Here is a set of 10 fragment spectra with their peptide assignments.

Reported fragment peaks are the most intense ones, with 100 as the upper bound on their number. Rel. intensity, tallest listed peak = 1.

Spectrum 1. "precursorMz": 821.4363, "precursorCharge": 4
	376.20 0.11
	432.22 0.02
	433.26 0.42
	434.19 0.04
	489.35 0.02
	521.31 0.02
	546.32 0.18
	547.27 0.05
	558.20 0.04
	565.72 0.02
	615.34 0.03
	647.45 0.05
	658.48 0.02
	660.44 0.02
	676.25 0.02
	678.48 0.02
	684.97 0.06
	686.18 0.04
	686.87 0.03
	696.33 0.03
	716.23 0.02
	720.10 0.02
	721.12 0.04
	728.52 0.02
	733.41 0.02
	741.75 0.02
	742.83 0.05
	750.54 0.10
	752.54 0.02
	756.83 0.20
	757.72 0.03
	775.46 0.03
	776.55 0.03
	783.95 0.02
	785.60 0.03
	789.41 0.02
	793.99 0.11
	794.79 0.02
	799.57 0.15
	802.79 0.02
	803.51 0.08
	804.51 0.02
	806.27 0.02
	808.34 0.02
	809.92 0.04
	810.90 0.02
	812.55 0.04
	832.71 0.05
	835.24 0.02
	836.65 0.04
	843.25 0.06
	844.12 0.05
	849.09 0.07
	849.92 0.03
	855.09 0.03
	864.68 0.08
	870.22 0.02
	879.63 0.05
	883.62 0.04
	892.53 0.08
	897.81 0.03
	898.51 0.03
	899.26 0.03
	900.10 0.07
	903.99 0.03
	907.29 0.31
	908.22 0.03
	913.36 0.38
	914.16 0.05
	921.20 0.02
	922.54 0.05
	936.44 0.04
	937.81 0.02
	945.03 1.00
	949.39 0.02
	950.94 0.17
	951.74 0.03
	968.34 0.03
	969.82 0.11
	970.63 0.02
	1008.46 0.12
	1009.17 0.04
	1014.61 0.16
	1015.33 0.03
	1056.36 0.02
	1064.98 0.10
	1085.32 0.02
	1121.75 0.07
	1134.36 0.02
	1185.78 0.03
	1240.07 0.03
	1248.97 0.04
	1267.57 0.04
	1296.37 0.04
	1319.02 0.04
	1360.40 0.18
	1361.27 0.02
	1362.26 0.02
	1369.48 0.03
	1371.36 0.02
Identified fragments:
| m/z | ion |
|---|---|
| 376.20 | y1 |
| 433.26 | y2 |
| 546.32 | y3 |
| 647.45 | y4 |
| 913.36 | y6 |
| 750.54 | y11^2+ |
| 793.99 | y12^2+ |
| 900.10 | y14^2+ |
| 1014.61 | y26^3+ |
| 799.57 | b15^2+ |
| 1064.98 | b20^2+ |
| 907.29 | b9-18 |
| 1360.40 | b25-18^2+ |
| 434.19 | y2 M+1 |
| 547.27 | y3 M+1 |
| 908.22 | b9-18 M+1 |
| 914.16 | y6 M+1 |
Candidate: IQPGSQQADFLDALIVSMDVIQHETIGK(tmt) - 99%
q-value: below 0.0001; Stretches of unproven order: I1-Q2, P3-L14, M18-V20, I21-Q22, H23-E24

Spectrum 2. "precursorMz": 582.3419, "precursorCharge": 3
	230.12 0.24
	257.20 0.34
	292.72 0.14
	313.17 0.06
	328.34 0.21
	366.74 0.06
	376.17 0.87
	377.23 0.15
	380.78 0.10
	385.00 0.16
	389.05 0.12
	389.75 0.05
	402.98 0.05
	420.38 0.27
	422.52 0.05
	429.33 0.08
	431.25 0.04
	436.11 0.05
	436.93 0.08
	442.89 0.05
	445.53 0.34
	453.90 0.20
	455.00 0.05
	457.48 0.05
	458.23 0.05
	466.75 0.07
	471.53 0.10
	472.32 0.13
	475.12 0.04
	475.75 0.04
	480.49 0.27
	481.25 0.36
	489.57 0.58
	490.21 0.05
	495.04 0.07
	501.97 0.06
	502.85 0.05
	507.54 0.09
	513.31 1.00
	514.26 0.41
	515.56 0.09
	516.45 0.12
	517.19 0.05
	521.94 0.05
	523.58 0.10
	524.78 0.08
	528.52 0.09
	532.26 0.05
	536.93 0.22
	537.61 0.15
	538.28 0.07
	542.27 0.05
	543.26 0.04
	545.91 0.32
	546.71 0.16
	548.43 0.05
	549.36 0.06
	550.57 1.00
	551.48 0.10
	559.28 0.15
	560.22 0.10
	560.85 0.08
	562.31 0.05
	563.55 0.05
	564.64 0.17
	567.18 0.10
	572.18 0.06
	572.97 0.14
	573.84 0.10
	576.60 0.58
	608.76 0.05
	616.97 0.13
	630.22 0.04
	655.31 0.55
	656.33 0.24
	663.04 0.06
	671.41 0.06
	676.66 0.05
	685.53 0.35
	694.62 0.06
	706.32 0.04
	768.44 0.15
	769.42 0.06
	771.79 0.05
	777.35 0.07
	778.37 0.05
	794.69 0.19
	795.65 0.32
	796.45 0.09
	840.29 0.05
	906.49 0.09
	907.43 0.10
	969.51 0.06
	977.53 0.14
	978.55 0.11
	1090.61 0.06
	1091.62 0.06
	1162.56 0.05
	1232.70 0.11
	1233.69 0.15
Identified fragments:
| m/z | ion |
|---|---|
| 376.17 | y1 |
| 513.31 | y2 |
| 257.20 | y2^2+ |
| 292.72 | y3^2+ |
| 655.31 | y4 |
| 328.34 | y4^2+ |
| 768.44 | y5 |
| 385.00 | y5^2+ |
| 420.38 | y6^2+ |
| 694.62 | y11^2+ |
| 559.28 | b3 |
| 706.32 | b4 |
| 777.35 | b5 |
| 906.49 | b6 |
| 453.90 | b6^2+ |
| 977.53 | b7 |
| 489.57 | b7^2+ |
| 1090.61 | b8 |
| 545.91 | b8^2+ |
| 1232.70 | b10 |
| 616.97 | b10^2+ |
| 685.53 | b11^2+ |
| 542.27 | b3-17 |
| 536.93 | b8-18^2+ |
| 576.60 | p-18^3+ |
| 377.23 | y1 M+1 |
| 514.26 | y2 M+1 |
| 656.33 | y4 M+1 |
| 769.42 | y5 M+1 |
Candidate: K(tmt)SNFAEALAAHK(tmt) - 90%; (tmt)-KSNFAEALAAHK(tmt) - 10%
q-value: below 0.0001; Stretches of unproven order: S2-N3

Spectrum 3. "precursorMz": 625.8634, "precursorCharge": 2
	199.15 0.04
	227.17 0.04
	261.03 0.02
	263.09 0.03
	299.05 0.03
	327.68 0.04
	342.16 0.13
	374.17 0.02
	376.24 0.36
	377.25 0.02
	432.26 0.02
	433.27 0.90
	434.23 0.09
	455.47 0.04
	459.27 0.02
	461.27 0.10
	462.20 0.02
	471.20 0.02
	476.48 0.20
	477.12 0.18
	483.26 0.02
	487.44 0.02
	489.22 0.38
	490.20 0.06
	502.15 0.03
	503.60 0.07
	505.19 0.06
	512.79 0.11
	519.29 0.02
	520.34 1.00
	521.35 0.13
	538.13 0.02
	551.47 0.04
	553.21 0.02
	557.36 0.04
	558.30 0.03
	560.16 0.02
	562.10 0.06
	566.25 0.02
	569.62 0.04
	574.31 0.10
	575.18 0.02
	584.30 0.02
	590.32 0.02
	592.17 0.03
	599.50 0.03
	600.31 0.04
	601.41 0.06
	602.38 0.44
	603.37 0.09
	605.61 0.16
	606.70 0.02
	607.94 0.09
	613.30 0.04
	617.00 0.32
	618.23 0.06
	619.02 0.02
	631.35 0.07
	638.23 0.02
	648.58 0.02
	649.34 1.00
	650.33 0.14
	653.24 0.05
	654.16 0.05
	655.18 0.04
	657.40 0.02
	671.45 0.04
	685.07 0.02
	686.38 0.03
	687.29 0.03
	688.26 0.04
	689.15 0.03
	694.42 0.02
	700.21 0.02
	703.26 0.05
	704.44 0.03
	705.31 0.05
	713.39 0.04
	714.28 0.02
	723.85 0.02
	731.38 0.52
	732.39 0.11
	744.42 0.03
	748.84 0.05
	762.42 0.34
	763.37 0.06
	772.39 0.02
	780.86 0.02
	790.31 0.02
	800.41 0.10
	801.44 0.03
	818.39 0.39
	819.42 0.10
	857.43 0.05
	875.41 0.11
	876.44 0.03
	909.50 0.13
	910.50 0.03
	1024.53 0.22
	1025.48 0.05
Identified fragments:
| m/z | ion |
|---|---|
| 376.24 | y1 |
| 433.27 | y2 |
| 520.34 | y3 |
| 649.34 | y4 |
| 762.42 | y5 |
| 909.50 | y6 |
| 1024.53 | y7 |
| 512.79 | y7^2+ |
| 227.17 | b2 |
| 342.16 | b3 |
| 489.22 | b4 |
| 602.38 | b5 |
| 731.38 | b6 |
| 818.39 | b7 |
| 875.41 | b8 |
| 631.35 | y4-18 |
| 744.42 | y5-18 |
| 471.20 | b4-18 |
| 584.30 | b5-18 |
| 713.39 | b6-18 |
| 800.41 | b7-18 |
| 857.43 | b8-18 |
| 199.15 | a2 |
| 461.27 | a4 |
| 574.31 | a5 |
| 617.00 | p-18^2+ |
| 377.25 | y1 M+1 |
| 434.23 | y2 M+1 |
| 490.20 | b4 M+1 |
| 521.35 | y3 M+1 |
| 603.37 | b5 M+1 |
| 650.33 | y4 M+1 |
| 714.28 | b6-18 M+1 |
| 732.39 | b6 M+1 |
| 763.37 | y5 M+1 |
| 801.44 | b7-18 M+1 |
| 819.42 | b7 M+1 |
| 876.44 | b8 M+1 |
| 910.50 | y6 M+1 |
| 1025.48 | y7 M+1 |
Candidate: LIDFLESGK(tmt) - 99%
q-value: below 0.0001; Stretches of unproven order: none

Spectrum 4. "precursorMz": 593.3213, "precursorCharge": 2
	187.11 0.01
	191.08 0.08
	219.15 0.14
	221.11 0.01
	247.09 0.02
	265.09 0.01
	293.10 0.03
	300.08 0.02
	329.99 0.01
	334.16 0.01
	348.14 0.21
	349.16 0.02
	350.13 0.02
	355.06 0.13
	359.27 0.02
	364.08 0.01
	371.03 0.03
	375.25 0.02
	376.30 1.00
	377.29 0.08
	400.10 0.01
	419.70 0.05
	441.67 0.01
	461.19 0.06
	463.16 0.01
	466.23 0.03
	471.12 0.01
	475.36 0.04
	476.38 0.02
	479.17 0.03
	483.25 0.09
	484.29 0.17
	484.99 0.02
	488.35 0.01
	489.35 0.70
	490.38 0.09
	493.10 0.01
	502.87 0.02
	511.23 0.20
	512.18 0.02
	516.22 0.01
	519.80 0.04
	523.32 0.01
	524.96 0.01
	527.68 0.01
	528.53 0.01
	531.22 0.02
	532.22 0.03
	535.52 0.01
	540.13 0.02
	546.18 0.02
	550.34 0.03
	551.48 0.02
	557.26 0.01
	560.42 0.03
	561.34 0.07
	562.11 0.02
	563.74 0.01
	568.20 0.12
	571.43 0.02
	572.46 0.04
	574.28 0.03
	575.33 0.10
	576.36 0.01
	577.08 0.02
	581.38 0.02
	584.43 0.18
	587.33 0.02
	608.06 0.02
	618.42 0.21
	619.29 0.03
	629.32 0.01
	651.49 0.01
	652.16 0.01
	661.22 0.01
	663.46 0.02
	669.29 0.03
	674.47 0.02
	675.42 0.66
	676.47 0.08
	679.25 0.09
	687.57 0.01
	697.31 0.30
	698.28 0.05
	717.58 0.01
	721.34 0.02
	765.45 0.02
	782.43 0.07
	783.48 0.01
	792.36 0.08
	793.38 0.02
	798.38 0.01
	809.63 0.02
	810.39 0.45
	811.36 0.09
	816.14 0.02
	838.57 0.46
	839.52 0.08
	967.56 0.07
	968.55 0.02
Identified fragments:
| m/z | ion |
|---|---|
| 376.30 | y1 |
| 489.35 | y2 |
| 618.42 | y3 |
| 675.42 | y4 |
| 838.57 | y5 |
| 967.56 | y6 |
| 484.29 | y6^2+ |
| 519.80 | y7^2+ |
| 219.15 | b2 |
| 348.14 | b3 |
| 511.23 | b4 |
| 568.20 | b5 |
| 697.31 | b6 |
| 810.39 | b7 |
| 550.34 | b5-18 |
| 679.25 | b6-18 |
| 792.36 | b7-18 |
| 191.08 | a2 |
| 483.25 | a4 |
| 669.29 | a6 |
| 782.43 | a7 |
| 584.43 | p-18^2+ |
| 377.29 | y1 M+1 |
| 490.38 | y2 M+1 |
| 512.18 | b4 M+1 |
| 551.48 | b5-18 M+1 |
| 619.29 | y3 M+1 |
| 676.47 | y4 M+1 |
| 698.28 | b6 M+1 |
| 793.38 | b7-18 M+1 |
| 811.36 | b7 M+1 |
| 839.52 | y5 M+1 |
| 968.55 | y6 M+1 |
Candidate: FAEYGEIK(tmt) - 99%
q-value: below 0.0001; Stretches of unproven order: none

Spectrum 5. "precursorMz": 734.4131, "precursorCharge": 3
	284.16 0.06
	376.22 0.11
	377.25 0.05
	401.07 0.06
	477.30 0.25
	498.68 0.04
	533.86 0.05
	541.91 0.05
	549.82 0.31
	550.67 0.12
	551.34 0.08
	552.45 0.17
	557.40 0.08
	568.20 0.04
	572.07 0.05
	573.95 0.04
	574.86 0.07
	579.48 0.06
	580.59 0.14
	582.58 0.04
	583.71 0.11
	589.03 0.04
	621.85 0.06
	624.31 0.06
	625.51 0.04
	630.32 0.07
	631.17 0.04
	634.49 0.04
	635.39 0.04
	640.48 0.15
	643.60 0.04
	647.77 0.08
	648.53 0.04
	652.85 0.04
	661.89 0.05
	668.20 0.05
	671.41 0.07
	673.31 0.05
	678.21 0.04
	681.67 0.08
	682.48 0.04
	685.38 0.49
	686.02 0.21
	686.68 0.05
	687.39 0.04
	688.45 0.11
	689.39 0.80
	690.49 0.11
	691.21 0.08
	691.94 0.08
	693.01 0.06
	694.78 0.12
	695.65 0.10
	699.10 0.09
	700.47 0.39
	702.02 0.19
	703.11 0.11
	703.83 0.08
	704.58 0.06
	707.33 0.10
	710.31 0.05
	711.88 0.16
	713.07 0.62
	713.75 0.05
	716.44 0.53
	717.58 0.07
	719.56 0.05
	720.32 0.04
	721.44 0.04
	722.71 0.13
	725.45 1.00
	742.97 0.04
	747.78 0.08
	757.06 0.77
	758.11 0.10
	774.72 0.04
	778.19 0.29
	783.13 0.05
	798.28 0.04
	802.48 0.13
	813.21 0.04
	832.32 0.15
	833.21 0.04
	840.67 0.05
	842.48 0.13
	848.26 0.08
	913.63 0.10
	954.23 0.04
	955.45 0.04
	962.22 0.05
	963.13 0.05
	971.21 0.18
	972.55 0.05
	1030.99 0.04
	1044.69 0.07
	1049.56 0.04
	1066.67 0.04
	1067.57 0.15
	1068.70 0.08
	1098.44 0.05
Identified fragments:
| m/z | ion |
|---|---|
| 376.22 | y1 |
| 477.30 | y2 |
| 689.39 | y4 |
| 802.48 | y5 |
| 580.59 | y6^2+ |
| 685.38 | y8^2+ |
| 778.19 | y10^2+ |
| 842.48 | y11^2+ |
| 971.21 | y13^2+ |
| 647.77 | y13^3+ |
| 832.32 | b7 |
| 700.47 | b10^2+ |
| 757.06 | b11^2+ |
| 913.63 | b14^2+ |
| 690.49 | y4 M+1 |
| 833.21 | b7 M+1 |
Candidate: IM(ox)QEEGQPLK(tmt)LPDTK(tmt) - 99%
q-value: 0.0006; Stretches of unproven order: I1-M2, Q3-E4, G6-Q7, P8-L9, P12-D13

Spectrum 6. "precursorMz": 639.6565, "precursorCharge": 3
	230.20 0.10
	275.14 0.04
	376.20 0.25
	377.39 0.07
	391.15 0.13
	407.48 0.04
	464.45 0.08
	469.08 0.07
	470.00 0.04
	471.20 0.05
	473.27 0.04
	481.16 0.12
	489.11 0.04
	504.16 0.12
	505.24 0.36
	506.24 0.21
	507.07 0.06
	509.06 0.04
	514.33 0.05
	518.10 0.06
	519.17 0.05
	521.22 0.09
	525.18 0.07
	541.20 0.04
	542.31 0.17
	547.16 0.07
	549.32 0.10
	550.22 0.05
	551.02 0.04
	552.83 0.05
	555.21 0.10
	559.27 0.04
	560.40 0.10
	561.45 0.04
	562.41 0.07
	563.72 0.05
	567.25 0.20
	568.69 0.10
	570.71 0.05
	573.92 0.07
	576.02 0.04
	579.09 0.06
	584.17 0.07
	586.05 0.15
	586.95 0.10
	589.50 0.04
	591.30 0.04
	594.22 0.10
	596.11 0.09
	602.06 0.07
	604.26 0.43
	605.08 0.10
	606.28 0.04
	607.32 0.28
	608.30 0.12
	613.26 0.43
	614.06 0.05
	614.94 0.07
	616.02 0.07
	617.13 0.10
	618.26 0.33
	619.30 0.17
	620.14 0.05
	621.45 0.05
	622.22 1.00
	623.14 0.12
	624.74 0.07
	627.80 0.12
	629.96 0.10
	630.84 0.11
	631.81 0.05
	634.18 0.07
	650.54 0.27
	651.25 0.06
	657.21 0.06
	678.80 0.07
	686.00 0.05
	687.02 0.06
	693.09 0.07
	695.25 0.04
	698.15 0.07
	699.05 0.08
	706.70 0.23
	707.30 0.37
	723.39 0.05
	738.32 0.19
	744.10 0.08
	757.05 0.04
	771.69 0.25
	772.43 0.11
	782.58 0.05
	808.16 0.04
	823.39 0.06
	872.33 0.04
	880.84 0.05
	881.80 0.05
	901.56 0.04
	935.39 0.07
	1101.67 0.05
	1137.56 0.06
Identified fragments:
| m/z | ion |
|---|---|
| 376.20 | y1 |
| 505.24 | y2 |
| 618.26 | y3 |
| 391.15 | y4^2+ |
| 555.21 | y7^2+ |
| 808.16 | b8 |
| 504.16 | b10^2+ |
| 568.69 | b11^2+ |
| 650.54 | b12^2+ |
| 707.30 | b13^2+ |
| 771.69 | b14^2+ |
| 377.39 | y1 M+1 |
| 619.30 | y3 M+1 |
Candidate: GHENVEAAQAEYIEK(tmt) - 98%
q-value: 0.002; Stretches of unproven order: G1-A8, Q9-A10

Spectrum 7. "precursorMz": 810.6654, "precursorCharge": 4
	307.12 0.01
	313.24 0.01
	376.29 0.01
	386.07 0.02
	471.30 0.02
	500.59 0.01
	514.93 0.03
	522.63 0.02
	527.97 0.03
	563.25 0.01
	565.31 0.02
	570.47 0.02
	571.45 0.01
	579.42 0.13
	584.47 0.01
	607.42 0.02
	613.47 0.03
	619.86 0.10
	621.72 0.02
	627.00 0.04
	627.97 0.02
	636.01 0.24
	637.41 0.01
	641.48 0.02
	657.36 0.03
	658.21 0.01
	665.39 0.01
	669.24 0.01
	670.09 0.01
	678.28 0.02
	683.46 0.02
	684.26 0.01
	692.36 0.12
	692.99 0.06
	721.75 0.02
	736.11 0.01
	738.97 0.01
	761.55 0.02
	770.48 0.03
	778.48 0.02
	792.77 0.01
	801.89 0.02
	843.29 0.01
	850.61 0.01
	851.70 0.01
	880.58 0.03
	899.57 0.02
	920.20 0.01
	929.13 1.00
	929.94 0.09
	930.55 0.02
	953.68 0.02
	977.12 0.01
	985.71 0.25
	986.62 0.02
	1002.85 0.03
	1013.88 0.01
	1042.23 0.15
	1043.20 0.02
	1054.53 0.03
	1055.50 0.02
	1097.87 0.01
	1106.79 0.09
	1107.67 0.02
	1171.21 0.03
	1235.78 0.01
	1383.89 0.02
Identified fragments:
| m/z | ion |
|---|---|
| 1054.53 | y9 |
| 527.97 | y9^2+ |
| 880.58 | y15^2+ |
| 929.13 | y16^2+ |
| 619.86 | y16^3+ |
| 985.71 | y17^2+ |
| 657.36 | y17^3+ |
| 1042.23 | y18^2+ |
| 1106.79 | y19^2+ |
| 1171.21 | y20^2+ |
| 770.48 | b5 |
| 514.93 | b7^2+ |
| 579.42 | b8^2+ |
| 636.01 | b9^2+ |
| 1383.89 | b10 |
| 692.36 | b10^2+ |
| 613.47 | a4 |
| 1055.50 | y9 M+1 |
Candidate: LK(tmt)GIEEEEILPGFILC(cam)DPNNLC(cam)HSGR - 99%
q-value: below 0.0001; Stretches of unproven order: L1-E5, G12-D17, P18-R26

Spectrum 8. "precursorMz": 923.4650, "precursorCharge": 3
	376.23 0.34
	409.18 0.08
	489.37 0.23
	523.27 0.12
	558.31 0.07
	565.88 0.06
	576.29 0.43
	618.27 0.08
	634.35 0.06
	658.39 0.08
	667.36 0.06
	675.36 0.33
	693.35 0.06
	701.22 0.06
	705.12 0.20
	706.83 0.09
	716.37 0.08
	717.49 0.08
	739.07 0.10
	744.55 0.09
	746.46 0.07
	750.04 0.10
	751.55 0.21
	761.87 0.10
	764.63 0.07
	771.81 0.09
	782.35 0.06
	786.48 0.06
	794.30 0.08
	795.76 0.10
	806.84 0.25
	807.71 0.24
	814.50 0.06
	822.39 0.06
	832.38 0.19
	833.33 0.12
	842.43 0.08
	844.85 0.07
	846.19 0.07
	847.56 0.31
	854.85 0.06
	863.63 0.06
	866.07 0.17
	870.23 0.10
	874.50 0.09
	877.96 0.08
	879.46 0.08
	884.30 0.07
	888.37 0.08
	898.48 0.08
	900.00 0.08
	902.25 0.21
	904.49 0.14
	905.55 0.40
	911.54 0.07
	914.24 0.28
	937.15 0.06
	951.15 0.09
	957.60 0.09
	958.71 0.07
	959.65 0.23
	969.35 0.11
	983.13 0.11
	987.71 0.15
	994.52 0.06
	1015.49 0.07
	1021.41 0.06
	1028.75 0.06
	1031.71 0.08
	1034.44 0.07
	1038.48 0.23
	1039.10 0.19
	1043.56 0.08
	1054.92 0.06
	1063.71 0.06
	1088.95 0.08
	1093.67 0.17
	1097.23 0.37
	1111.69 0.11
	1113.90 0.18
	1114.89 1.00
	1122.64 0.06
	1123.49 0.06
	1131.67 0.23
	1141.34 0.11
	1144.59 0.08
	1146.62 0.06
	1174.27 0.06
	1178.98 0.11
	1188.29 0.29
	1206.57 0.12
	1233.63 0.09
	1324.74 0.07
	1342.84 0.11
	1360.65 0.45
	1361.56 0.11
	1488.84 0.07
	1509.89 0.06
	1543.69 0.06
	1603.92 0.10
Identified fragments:
| m/z | ion |
|---|---|
| 376.23 | y1 |
| 489.37 | y2 |
| 576.29 | y3 |
| 675.36 | y4 |
| 746.46 | y5 |
| 705.12 | y13^2+ |
| 969.35 | y19^2+ |
| 618.27 | b6 |
| 832.38 | b8 |
| 1360.65 | b14 |
| 1097.23 | b24^2+ |
| 558.31 | y3-18 |
| 658.39 | y4-17 |
| 1038.48 | b23-18^2+ |
| 1131.67 | b25-18^2+ |
| 833.33 | b8 M+1 |
| 1361.56 | b14 M+1 |
Candidate: LATTAC(cam)TLGDGEAVGADSGTSSAVSLK(tmt) - 99%
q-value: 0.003; Stretches of unproven order: L1-C6, T7-L8, G9-V14, G15-S22

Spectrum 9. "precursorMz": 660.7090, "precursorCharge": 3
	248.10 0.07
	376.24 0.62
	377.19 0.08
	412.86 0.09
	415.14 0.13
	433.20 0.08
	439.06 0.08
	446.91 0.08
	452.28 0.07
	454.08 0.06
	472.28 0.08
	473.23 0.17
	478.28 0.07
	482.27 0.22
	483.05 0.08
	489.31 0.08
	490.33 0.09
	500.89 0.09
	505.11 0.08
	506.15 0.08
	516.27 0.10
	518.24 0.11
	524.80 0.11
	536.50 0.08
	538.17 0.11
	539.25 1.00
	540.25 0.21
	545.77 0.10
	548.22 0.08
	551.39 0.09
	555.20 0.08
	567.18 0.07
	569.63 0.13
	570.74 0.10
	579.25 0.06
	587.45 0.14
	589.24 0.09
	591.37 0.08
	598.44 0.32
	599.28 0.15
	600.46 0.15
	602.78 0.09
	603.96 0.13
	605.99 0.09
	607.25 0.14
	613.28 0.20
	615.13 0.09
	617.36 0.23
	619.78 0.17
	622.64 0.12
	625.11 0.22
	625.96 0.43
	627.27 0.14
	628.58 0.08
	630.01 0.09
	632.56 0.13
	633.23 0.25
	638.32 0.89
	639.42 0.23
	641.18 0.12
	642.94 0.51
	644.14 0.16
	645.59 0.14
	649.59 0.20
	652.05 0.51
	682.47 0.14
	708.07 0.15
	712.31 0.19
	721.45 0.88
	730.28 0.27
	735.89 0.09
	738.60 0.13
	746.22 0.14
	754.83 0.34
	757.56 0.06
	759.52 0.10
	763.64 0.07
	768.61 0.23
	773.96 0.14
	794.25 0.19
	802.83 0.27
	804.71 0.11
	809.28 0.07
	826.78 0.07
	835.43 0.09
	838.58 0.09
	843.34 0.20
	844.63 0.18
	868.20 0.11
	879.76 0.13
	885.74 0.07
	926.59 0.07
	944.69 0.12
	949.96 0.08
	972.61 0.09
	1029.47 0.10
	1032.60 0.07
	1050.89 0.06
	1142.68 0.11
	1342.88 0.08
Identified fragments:
| m/z | ion |
|---|---|
| 376.24 | y1 |
| 539.25 | y2 |
| 638.32 | y3 |
| 838.58 | y5 |
| 625.96 | y9^2+ |
| 682.47 | y10^2+ |
| 433.20 | b4 |
| 730.28 | b7 |
| 843.34 | b8 |
| 1029.47 | b10 |
| 721.45 | b14^2+ |
| 802.83 | b15^2+ |
| 506.15 | b10-18^2+ |
| 613.28 | b12-18^2+ |
| 589.24 | a6 |
| 712.31 | b7-18 or b14-18^2+ |
| 377.19 | y1 M+1 |
| 540.25 | y2 M+1 |
| 639.42 | y3 M+1 |
Candidate: TDSEIALLEGLTVVYK(tmt) - 99%
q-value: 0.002; Stretches of unproven order: T1-E4, I5-A6, E9-G10, T12-V13

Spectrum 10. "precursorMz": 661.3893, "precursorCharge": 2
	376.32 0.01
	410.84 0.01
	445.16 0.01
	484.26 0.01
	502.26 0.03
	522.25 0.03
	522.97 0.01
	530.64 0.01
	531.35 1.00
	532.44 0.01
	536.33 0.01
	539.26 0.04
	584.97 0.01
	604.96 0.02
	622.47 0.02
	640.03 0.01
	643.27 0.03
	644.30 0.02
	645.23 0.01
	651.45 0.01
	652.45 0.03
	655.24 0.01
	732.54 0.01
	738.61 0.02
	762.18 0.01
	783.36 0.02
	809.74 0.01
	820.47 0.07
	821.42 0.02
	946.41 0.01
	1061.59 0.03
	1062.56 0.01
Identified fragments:
| m/z | ion |
|---|---|
| 539.26 | y2 |
| 820.47 | y5 |
| 1061.59 | y8 |
| 531.35 | y8^2+ |
| 502.26 | b5 |
| 821.42 | y5 M+1 |
| 1062.56 | y8 M+1 |
Candidate: LFPGSPAIYK(tmt) - 99%
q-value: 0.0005; Stretches of unproven order: L1-F2, P3-S5, P6-I8, Y9-K10

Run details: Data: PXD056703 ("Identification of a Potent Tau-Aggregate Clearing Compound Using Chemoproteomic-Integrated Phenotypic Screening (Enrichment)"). The sample derives from Homo sapiens. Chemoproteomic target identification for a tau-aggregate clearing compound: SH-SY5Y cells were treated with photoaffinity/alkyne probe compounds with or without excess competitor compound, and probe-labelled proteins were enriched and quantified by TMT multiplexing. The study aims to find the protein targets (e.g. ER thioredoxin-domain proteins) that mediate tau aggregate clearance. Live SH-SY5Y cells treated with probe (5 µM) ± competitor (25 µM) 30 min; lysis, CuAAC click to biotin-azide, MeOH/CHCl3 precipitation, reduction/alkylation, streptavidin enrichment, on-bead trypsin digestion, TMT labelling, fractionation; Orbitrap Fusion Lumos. Sample details: strain: SH-SY5Y; material: cell lysate; extract: streptavidin enrichment of probe-labelled proteins. The sample was digested using trypsin. Instrument and fragmentation method: Orbitrap Fusion Lumos, CID. Fragments were measured at unit resolution, so match them within 0.5 m/z.